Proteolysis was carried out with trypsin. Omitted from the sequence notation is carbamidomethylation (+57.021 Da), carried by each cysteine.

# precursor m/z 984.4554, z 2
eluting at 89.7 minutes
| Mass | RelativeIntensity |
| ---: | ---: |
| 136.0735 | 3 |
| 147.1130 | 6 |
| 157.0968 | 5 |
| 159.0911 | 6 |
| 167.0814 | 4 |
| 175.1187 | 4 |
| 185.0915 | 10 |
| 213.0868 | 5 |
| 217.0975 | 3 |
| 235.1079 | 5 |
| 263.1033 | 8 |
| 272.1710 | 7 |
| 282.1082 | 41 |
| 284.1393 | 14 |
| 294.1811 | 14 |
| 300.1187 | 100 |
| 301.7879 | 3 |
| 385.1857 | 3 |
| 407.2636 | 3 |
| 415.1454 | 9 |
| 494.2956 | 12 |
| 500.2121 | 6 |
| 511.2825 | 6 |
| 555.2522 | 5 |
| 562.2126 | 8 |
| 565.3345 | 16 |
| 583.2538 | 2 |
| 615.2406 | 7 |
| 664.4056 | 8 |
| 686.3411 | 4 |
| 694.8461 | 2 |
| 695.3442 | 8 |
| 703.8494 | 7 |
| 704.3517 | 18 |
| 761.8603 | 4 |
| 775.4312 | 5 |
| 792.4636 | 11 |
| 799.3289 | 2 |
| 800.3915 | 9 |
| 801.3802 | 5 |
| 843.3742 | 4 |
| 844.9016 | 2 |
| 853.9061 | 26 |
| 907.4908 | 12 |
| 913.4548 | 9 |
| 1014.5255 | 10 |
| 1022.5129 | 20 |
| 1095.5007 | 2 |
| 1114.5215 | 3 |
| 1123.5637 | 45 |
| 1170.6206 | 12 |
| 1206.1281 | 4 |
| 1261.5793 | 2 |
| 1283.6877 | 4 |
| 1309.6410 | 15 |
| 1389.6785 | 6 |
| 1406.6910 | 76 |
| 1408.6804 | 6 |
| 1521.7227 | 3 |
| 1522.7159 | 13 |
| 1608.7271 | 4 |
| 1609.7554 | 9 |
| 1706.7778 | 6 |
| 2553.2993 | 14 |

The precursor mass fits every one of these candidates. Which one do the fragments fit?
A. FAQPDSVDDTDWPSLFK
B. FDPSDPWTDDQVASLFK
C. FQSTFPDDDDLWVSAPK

Choice B, FDPSDPWTDDQVASLFK.

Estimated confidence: 0.99
Labelled peaks:
  147.1130 y1
  294.1811 y2
  407.2636 y3
  494.2956 y4
  565.3345 y5
  664.4056 y6
  792.4636 y7
  907.4908 y8
  1022.5129 y9
  1123.5637 y10
  1309.6410 y11
  1406.6910 y12
  703.8494 y12++
  1521.7227 y13
  263.1033 b2
  562.2126 b5
  775.4312 y7-NH3
  1389.6785 y12-NH3
  694.8461 y12-H2O++
  695.3442 y12-NH3++
  844.9016 y15-NH3++
  235.1079 a2
  157.0968 internal-PS-CO
  167.0814 internal-PS-H2O
  185.0915 internal-PS
  213.0868 internal-DP
  282.1082 internal-DPS-H2O
  284.1393 internal-PW
  300.1187 internal-DPS
  385.1857 internal-PWT
  415.1454 internal-DPSD
  500.2121 internal-DPWT
  583.2538 internal-PSDPW
  615.2406 internal-PWTDD
  159.0911 imm(W)